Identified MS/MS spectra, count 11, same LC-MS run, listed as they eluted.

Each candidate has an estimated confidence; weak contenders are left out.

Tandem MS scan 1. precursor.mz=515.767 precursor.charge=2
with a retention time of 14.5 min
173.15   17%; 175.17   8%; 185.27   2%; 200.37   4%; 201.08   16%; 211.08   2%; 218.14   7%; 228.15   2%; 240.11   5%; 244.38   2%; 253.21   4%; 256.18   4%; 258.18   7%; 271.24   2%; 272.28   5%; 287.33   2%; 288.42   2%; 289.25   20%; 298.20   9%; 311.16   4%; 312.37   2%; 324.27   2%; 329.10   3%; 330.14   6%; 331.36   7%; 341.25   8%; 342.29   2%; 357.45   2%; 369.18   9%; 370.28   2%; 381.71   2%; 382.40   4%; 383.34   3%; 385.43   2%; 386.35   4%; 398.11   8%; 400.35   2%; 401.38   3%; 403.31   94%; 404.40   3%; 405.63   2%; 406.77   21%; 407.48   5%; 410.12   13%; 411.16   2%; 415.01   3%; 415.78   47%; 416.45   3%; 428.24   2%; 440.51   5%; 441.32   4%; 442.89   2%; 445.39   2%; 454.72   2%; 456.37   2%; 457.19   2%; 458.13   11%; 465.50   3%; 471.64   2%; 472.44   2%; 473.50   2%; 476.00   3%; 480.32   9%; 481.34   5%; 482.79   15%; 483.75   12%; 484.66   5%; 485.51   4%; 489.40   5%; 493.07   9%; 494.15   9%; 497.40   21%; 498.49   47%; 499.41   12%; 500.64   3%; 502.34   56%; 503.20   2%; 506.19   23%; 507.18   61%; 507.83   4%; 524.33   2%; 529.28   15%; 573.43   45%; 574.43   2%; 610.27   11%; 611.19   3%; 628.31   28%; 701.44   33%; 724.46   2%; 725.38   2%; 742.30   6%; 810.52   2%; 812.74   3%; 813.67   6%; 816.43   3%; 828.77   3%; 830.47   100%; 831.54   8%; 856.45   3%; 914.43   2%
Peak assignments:
175.17: y1 +R
289.25: y2 +N
403.31: y3 +N
502.34: y4 +V
573.43: y5 +A
701.44: y6 +Q
830.47: y7 +E
415.78: y7 2+
201.08: b2 +TV
330.14: b3 +E
529.28: b5 +QA
628.31: b6 +V
856.45: b8 +NN
271.24: y2-H2O
272.28: y2-NH3
406.77: y7-H2O 2+
725.38: b7-NH3
173.15: a2
507.18: parent-H2O 2+
404.40: y3 M+1
503.20: y4 M+1
574.43: y5 M+1
831.54: y7 M+1
Call: TVEQAVNNR, confident, 99%
Chemical formula: C41H71N15O16
Calculated mass: 1029.5203 Da
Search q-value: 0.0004

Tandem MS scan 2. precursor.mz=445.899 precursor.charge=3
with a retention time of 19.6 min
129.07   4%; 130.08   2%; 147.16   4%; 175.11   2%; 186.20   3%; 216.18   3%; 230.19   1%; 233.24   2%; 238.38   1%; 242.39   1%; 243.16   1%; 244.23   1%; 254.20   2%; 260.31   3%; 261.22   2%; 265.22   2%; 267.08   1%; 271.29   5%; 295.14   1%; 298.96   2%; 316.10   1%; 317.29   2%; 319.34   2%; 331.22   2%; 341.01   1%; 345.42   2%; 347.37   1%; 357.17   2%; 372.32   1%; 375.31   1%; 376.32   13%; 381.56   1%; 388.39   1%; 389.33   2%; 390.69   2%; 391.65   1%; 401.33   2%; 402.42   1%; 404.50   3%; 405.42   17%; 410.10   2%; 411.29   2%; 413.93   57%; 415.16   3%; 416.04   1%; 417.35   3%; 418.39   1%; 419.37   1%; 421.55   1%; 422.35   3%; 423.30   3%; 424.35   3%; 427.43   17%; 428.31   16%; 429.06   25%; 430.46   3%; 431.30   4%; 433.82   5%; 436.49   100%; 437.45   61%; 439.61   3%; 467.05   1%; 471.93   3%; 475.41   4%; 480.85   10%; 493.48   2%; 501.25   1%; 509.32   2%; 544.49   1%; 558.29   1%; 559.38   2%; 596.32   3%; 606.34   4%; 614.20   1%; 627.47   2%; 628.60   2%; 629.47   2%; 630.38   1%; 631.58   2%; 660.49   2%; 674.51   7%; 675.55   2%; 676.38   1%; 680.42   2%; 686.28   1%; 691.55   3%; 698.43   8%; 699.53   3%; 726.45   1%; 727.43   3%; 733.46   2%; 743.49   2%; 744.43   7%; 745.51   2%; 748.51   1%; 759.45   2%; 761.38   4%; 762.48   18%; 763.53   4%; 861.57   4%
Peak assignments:
376.32: y4
475.41: y5 +V
331.22: b7 2+
861.57: b9 +SL
480.85: b10 2+ +V
509.32: b11 2+ +G
Call: TGDKGTTSLVGGSR, fairly confident, 90%
Chemical formula: C53H94N18O22
Calculated mass: 1334.6790 Da
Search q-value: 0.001

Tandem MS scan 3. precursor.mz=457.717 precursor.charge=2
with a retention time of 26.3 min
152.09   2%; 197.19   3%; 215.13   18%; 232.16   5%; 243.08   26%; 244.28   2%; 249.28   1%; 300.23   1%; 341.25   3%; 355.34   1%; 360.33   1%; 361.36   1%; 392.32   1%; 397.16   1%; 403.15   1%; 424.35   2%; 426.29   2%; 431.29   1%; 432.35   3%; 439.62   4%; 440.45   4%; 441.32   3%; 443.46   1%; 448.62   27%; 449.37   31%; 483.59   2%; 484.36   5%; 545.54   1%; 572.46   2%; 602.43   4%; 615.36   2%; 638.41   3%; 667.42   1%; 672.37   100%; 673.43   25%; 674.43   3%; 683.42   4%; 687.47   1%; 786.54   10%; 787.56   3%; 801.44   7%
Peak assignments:
484.36: y4
672.37: y6 +GM
801.44: y7 +E
243.08: b2 +LE
215.13: a2
448.62: parent-H2O 2+
673.43: y6 M+1
Call: LEGMSYSK, confident, 99%
Chemical formula: C39H63N9O14S
Calculated mass: 913.4215 Da
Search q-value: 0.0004

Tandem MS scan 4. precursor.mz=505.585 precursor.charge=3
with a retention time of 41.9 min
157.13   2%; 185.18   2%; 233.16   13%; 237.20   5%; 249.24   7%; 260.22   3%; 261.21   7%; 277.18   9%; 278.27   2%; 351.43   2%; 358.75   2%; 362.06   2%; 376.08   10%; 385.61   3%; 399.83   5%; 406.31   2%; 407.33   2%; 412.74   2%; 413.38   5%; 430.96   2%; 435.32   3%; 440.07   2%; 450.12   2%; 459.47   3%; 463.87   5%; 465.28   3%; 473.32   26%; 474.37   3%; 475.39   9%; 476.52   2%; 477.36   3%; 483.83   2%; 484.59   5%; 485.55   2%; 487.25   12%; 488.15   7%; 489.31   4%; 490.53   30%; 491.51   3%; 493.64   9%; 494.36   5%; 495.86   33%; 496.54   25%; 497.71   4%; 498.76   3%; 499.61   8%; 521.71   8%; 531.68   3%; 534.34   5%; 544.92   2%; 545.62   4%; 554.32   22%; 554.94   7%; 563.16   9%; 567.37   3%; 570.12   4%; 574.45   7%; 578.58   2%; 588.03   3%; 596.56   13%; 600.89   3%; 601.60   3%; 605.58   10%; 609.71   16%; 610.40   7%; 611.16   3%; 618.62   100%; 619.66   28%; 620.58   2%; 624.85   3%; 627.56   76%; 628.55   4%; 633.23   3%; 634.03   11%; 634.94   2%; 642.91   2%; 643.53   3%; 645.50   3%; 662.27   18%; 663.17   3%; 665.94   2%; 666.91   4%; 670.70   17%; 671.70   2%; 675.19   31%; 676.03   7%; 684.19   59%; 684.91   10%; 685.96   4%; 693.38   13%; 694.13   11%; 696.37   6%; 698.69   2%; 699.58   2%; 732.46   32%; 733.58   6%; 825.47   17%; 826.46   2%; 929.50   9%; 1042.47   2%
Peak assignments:
376.08: y3 +SNR
473.32: y4 +P
493.64: y9 2+
929.50: b9
1042.47: b10 +I
521.71: b10 2+
670.70: b13 2+ +PSN
474.37: y4 M+1
Call: VDANESIAEIPSNR, fairly confident, 85%
Chemical formula: C62H103N19O25
Calculated mass: 1513.7372 Da
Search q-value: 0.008

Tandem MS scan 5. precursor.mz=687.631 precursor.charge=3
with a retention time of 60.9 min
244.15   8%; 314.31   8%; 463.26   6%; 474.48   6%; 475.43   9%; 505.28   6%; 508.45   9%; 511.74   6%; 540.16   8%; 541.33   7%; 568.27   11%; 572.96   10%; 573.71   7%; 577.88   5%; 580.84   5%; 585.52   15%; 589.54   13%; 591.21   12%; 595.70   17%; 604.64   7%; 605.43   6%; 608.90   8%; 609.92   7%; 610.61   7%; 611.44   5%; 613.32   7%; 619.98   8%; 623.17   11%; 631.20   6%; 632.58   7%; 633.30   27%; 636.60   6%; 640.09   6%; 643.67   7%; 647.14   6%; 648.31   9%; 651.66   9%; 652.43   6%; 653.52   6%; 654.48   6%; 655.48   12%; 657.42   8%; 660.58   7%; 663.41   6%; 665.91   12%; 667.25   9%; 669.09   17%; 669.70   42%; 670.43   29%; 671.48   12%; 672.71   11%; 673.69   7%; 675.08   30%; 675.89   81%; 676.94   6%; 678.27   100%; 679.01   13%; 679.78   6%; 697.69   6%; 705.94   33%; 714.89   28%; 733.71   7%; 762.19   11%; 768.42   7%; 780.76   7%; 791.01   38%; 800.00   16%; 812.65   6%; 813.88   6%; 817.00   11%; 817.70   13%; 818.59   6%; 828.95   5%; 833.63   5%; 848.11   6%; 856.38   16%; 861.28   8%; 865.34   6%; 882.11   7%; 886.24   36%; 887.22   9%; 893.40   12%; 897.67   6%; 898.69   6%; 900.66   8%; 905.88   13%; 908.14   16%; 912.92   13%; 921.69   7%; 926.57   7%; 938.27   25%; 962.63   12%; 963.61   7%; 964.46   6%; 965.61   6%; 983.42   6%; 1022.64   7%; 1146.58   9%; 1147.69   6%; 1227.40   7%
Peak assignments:
508.45: y4
657.42: y12 2+
714.89: y13 2+ +D
800.00: y15 2+ +GL
865.34: y16 2+ +M
463.26: b4
633.30: b6 +GL
568.27: b11 2+
678.27: y6-H2O
648.31: y12-H2O 2+
705.94: y13-H2O 2+
791.01: y15-H2O 2+
856.38: y16-H2O 2+
912.92: y17-H2O 2+
817.00: b16-H2O 2+
Call: MSLMGLDGNDTDDTSPTYK, confident, 99%
Chemical formula: C84H133N21O35S2
Calculated mass: 2059.8714 Da
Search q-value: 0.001

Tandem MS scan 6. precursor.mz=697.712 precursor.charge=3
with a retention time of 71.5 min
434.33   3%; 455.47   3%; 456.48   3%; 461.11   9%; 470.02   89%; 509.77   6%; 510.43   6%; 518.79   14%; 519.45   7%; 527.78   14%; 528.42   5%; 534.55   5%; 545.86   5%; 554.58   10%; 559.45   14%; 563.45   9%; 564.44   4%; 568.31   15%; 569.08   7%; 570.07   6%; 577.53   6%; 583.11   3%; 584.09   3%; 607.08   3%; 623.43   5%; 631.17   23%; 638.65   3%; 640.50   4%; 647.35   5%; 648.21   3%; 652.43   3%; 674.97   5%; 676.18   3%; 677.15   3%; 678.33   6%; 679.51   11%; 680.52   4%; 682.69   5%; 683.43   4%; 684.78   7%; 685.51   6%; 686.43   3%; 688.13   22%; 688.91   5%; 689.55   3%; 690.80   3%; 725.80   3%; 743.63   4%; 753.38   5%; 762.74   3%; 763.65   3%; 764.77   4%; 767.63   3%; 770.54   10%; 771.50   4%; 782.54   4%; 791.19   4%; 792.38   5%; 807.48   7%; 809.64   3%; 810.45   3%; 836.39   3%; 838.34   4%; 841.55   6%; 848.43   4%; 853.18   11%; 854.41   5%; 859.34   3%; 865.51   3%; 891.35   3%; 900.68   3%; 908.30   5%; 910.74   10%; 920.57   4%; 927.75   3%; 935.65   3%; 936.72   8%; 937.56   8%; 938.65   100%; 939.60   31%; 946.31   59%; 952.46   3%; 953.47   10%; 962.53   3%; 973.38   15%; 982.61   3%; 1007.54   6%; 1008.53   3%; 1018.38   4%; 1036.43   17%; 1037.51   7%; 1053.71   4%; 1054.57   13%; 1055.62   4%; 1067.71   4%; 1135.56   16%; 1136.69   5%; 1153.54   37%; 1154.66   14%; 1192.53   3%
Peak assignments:
623.43: y5
770.54: y6 +F
841.55: y7 +A
938.65: y8 +P
470.02: y8 2+
853.18: y15 2+
910.74: y16 2+ +D
946.31: y17 2+ +A
631.17: y17 3+
953.47: b9
1054.57: b10 +T
527.78: b10 2+
1153.54: b11 +V
973.38: b18 2+
518.79: b10-H2O 2+
1135.56: b11-H2O
568.31: b11-H2O 2+
771.50: y6 M+1
939.60: y8 M+1
1055.62: b10 M+1
1136.69: b11-H2O M+1
1154.66: b11 M+1
Call: TVADSHNIDTVPAFLLLHK, confident, 99%
Chemical formula: C95H151N25O28
Calculated mass: 2090.1160 Da
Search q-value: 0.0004

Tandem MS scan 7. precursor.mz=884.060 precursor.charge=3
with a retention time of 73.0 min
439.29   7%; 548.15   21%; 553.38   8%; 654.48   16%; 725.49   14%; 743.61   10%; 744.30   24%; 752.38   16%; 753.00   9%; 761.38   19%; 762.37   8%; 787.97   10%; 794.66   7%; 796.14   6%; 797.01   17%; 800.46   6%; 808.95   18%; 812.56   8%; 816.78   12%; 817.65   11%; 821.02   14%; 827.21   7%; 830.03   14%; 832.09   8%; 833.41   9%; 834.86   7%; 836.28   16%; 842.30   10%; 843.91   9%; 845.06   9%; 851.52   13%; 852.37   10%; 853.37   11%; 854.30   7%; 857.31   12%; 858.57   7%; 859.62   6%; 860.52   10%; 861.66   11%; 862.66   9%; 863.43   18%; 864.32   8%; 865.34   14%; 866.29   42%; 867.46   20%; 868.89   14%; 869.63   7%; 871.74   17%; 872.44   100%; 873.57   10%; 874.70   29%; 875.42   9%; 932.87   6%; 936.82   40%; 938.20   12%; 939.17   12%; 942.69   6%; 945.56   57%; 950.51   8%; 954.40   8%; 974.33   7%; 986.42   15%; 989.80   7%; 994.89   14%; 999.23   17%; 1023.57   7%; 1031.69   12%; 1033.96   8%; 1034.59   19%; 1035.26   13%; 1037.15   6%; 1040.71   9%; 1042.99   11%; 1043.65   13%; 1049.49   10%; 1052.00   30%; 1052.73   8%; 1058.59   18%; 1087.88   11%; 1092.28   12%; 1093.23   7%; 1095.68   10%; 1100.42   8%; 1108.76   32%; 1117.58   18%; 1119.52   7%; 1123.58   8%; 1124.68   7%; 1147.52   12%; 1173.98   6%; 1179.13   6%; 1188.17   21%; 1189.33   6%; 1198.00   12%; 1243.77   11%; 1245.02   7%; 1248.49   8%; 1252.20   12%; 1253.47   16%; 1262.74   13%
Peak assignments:
439.29: y3 +YEK
553.38: y4 +N
654.48: y5 +T
725.49: y6 +A
872.44: y7 +F
1058.59: y9 +GE
752.38: y13 2+
808.95: y14 2+ +L
945.56: y17 2+ +DGT
1052.00: y19 2+ +NV
1117.58: y20 2+ +M
548.15: b5
761.38: b7 +NV
1034.59: b10 +DGT
1147.52: b11 +L
1248.49: b12 +T
797.01: b15 2+ +ENT
999.23: b19 2+
1049.49: b20 2+ +T
1188.17: b22 2+ +NY
1108.76: y20-H2O 2+
1179.13: b22-H2O 2+
762.37: b7 M+1
873.57: y7 M+1
Call: GDMLMNVDGTLTENTGEFATNYEK, confident, 99%
Chemical formula: C111H172N28O43S2
Calculated mass: 2649.1574 Da
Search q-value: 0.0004

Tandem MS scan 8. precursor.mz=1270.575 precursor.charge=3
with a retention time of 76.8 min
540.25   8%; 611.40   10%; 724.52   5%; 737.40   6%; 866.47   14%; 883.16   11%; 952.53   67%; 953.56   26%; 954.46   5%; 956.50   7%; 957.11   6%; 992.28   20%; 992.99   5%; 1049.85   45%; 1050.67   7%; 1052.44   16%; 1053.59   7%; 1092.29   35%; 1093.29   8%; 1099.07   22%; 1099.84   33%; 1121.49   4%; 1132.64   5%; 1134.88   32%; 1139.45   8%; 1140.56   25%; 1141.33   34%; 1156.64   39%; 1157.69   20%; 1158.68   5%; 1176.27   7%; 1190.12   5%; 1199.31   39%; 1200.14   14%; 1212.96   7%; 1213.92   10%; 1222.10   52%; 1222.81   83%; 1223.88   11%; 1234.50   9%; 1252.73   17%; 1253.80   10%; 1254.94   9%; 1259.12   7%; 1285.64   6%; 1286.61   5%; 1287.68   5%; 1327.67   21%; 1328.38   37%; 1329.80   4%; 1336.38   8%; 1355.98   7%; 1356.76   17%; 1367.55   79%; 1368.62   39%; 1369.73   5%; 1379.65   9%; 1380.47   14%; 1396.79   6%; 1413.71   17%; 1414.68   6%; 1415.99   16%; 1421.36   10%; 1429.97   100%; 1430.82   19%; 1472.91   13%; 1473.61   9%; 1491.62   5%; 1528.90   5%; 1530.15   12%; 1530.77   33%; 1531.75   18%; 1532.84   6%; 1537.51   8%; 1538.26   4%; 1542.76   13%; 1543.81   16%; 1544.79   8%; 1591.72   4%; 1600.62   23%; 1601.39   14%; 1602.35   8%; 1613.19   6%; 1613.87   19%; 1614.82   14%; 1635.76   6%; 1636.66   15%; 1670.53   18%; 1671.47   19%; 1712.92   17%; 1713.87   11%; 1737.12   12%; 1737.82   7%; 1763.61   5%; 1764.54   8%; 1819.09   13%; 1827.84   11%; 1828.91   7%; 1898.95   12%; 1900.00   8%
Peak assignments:
540.25: y4
611.40: y5 +A
724.52: y6 +I
952.53: y8 +PM
1156.64: y10 +GF
1285.64: y11 +E
1413.71: y12 +Q
1542.76: y13 +E
1613.87: y14 +A
1712.92: y15 +V
1827.84: y16 +D
1898.95: y17 +A
1092.29: y19 2+ +HF
1140.56: y20 2+ +P
1222.10: y21 2+ +Y
1336.38: y23 2+ +LD
1379.65: y24 2+ +S
1472.91: y25 2+ +W
1537.51: y26 2+ +E
1670.53: y28 2+ +HE
1763.61: y30 2+ +GE
737.40: b8
866.47: b9 +E
1052.44: b10 +W
1139.45: b11 +S
1252.73: b12 +L
1367.55: b13 +D
1530.77: b14 +Y
883.16: b16 2+ +PH
956.50: b17 2+ +F
992.28: b18 2+ +A
1049.85: b19 2+ +D
1099.07: b20 2+ +V
1134.88: b21 2+ +A
1199.31: b22 2+ +E
1429.97: b26 2+
1543.81: b28 2+ +PM
1600.62: b29 2+ +I
1635.76: b30 2+ +A
1737.12: b32 2+ +AM
1396.79: y12-NH3
1121.49: b11-H2O
1234.50: b12-H2O
1190.12: b22-H2O 2+
953.56: y8 M+1
1053.59: b10 M+1
1157.69: y10 M+1
1253.80: b12 M+1
1286.61: y11 M+1
1368.62: b13 M+1
1414.68: y12 M+1
1531.75: b14 M+1
1614.82: y14 M+1
1713.87: y15 M+1
1828.91: y16 M+1
1900.00: y17 M+1
Call: AAAAGEHEEWSLDYPHFADVAEQEGFPMIAAMYR, confident, 99%
Chemical formula: C171H241N43O53S2
Calculated mass: 3808.6926 Da
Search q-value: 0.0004

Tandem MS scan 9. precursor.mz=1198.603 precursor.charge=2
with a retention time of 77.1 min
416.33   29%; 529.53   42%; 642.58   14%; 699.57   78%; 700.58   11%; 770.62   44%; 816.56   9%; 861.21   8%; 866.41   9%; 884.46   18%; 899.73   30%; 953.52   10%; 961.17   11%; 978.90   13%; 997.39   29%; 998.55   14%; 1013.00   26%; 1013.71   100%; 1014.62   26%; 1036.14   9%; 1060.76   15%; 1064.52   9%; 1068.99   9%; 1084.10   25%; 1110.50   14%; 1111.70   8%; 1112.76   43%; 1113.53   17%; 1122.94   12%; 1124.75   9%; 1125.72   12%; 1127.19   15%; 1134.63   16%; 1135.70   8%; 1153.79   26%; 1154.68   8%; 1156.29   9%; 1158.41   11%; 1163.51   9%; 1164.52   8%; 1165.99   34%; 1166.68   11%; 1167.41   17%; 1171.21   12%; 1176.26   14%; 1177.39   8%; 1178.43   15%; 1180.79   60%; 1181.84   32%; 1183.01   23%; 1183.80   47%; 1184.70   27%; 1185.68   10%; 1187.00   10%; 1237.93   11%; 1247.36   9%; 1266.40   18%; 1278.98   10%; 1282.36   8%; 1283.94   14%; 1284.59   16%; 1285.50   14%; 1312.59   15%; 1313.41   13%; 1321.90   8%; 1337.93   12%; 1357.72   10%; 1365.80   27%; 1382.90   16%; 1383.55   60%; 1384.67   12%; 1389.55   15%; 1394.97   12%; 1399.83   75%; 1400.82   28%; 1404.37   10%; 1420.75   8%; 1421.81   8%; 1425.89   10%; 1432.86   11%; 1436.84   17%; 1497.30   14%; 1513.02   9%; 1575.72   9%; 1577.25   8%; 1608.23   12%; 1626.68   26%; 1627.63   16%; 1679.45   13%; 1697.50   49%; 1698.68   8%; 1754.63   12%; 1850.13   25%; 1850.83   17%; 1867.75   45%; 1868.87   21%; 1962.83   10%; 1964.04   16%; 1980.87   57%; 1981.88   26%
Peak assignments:
416.33: y4
529.53: y5 +I
642.58: y6 +L
699.57: y7 +G
770.62: y8 +A
899.73: y9 +E
1013.71: y10 +N
1112.76: y11 +V
1183.80: y12 +A
1312.59: y13 +E
1399.83: y14 +S
1513.02: y15 +I
1060.76: y20 2+
884.46: b7
997.39: b8 +I
1284.59: b11 +SEA
1383.55: b12 +V
1626.68: b14 +NE
1867.75: b17 +AGL
1980.87: b18 +I
1166.68: y12-NH3
866.41: b7-H2O
1365.80: b12-H2O
1850.83: b17-NH3
1964.04: b18-NH3
700.58: y7 M+1
998.55: b8 M+1
1014.62: y10 M+1
1184.70: y12 M+1
1285.50: b11 M+1
1313.41: y13 M+1
1384.67: b12 M+1
1400.82: y14 M+1
1627.63: b14 M+1
1868.87: b17 M+1
1981.88: b18 M+1
Call: YIFSDEEISEAVNEAGLIIGAR, confident, 99%
Chemical formula: C106H166N26O37
Calculated mass: 2395.1907 Da
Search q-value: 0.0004

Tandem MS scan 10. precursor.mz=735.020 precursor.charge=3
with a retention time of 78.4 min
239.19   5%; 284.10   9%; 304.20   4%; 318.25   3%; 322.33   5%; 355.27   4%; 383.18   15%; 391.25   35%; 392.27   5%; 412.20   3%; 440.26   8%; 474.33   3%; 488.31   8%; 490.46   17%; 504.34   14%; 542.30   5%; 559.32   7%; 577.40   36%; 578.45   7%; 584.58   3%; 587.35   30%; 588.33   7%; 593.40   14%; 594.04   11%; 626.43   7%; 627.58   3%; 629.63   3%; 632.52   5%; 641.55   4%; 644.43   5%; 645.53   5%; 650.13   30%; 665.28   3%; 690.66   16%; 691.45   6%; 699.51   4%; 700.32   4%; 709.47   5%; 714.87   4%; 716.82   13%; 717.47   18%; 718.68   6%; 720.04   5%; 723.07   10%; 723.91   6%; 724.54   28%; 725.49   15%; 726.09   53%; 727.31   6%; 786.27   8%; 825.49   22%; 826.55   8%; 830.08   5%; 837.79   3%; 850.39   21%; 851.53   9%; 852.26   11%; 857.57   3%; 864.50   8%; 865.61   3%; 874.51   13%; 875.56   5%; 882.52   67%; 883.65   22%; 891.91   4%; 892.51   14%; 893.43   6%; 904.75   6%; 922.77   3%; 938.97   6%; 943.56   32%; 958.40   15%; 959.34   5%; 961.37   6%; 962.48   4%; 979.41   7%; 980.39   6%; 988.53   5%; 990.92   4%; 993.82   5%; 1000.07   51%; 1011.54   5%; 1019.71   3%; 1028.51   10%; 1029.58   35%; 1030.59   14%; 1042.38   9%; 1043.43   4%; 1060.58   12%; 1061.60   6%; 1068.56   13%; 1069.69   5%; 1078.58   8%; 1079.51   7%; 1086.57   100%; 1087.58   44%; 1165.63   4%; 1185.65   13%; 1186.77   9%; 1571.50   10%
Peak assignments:
318.25: y3 +IGE
632.52: y6 +KGE
874.51: y8 +EI
665.28: b12 2+
1571.50: b14 +EI
943.56: b17 2+ +KGE
1000.07: b18 2+ +I
1028.51: b19 2+ +G
504.34: y5 or b4
850.39: y16 2+ or b15 2+
875.56: y8 M+1
Call: NEMENLVDEIAAEIKGEIGE, fairly confident, 85%
Chemical formula: C92H151N23O37S
Calculated mass: 2202.0362 Da
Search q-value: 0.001

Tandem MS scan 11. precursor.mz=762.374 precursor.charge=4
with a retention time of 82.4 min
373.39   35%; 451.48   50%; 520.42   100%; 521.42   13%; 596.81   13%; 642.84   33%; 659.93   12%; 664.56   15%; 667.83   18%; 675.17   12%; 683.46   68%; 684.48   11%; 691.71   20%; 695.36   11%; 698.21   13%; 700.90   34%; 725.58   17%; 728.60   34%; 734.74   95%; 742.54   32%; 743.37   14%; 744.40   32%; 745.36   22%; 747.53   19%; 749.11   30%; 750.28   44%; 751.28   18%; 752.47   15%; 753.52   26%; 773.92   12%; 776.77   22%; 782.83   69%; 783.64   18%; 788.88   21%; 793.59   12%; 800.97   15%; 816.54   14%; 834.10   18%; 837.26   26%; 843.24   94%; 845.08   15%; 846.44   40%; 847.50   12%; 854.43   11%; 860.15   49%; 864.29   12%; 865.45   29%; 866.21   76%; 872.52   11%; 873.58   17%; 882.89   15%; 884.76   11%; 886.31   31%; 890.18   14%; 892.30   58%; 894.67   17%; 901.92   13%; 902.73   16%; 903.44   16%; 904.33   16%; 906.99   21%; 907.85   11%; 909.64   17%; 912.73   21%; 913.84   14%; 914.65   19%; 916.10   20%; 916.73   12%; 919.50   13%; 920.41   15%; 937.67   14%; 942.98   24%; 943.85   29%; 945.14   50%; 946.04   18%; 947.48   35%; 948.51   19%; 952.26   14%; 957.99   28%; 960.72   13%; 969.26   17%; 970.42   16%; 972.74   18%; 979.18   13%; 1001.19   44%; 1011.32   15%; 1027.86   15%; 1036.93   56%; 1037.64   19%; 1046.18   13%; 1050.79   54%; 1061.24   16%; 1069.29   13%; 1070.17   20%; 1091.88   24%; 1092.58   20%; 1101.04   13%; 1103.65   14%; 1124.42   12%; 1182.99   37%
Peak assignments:
373.39: y3 +PTR
520.42: y4 +F
683.46: y5 +Y
846.44: y6 +Y
947.48: y7 +T
1103.65: y9 +GV
916.10: b18 2+
972.74: b19 2+ +L
1001.19: b20 2+ +G
1050.79: b21 2+ +V
700.90: b21 3+
734.74: b22 3+ +T
1182.99: b23 2+ +Y
843.24: b24 3+ +Y
892.30: b25 3+ +F
865.45: b17 2+ or y16 2+
521.42: y4 M+1
684.48: y5 M+1
847.50: y6 M+1
948.51: y7 M+1
Call: FDGEHGGKPDYDGILGATLGVTYYFPTR, fairly confident, 90%
Chemical formula: C140H200N34O43
Calculated mass: 3045.4509 Da
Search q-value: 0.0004

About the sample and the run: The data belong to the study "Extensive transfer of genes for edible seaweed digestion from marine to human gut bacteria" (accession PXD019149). Source organism: Bacteroides thetaiotaomicron. Cells harvested in mid-exponential phase; soluble proteome by sonication, then SDS-PAGE with 10 gel slices and trypsin digestion; nano-UPLC C18 reversed-phase on LTQ-Orbitrap. Conditions of this sample: strain: 3731. Digest: trypsin. Spectra from LTQ Orbitrap Classic, fragmentation method CID. MS2 resolution: low (0.5 m/z tolerance).